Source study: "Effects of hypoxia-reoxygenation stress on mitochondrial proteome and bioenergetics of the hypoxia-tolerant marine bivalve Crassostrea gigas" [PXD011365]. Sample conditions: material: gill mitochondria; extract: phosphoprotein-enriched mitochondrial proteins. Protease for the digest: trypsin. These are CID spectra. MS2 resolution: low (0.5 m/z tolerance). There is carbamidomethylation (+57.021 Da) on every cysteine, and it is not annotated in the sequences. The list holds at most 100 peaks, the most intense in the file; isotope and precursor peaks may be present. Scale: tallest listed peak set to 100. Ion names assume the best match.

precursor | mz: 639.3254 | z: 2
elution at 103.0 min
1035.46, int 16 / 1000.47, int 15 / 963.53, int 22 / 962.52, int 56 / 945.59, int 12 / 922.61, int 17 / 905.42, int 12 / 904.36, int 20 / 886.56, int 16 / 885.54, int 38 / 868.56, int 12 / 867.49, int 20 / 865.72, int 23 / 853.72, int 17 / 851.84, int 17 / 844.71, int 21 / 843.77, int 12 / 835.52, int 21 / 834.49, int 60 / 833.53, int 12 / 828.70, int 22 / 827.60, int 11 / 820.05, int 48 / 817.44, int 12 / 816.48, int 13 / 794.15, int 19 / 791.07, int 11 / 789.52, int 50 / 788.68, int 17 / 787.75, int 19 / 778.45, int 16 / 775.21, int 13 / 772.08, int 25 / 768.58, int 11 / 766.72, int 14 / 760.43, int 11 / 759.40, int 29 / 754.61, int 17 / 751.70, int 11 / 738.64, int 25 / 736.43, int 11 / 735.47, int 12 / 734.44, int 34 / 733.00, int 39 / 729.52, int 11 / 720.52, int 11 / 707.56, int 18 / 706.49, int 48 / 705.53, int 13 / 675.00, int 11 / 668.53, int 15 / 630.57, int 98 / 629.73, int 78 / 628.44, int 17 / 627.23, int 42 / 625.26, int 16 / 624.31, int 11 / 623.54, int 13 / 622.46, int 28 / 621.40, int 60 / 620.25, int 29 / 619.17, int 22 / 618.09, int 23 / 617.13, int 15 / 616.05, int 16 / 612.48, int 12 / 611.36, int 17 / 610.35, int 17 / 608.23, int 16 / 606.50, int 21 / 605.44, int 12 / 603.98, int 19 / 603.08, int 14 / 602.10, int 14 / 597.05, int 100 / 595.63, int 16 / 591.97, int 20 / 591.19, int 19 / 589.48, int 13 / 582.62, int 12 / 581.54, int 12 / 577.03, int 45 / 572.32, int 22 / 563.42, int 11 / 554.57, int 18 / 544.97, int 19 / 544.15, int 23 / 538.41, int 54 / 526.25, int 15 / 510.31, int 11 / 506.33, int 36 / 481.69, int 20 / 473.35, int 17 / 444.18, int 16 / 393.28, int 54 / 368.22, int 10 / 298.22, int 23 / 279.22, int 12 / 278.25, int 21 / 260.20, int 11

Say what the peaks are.
278.25 -> y2 +MK | 393.28 -> y3 +D | 506.33 -> y4 +L | 706.49 -> y6 +SL | 834.49 -> y7 +Q | 962.52 -> y8 +Q | 538.41 -> y9^2 +I | 444.18 -> b4 | 572.32 -> b5 +Q | 885.54 -> b8 +SLL | 1000.47 -> b9 +D | 260.20 -> y2-H2O | 816.48 -> y7-H2O | 298.22 -> b3-H2O | 867.49 -> b8-H2O | 630.57 -> precursor-H2O^2 | 707.56 -> y6 iso1 | 835.52 -> y7 iso1 | 868.56 -> b8-H2O iso1 | 886.56 -> b8 iso1 | 963.53 -> y8 iso1

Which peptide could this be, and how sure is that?
- DSIQQSLLDMK (confidence 99%)

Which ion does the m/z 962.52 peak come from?
The peak at m/z 962.52 is assigned to y8, which represents the last 8 residues (QQSLLDMK), charge 1+.

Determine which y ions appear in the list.
y2, y3, y4, y6, y7, y8 and y9.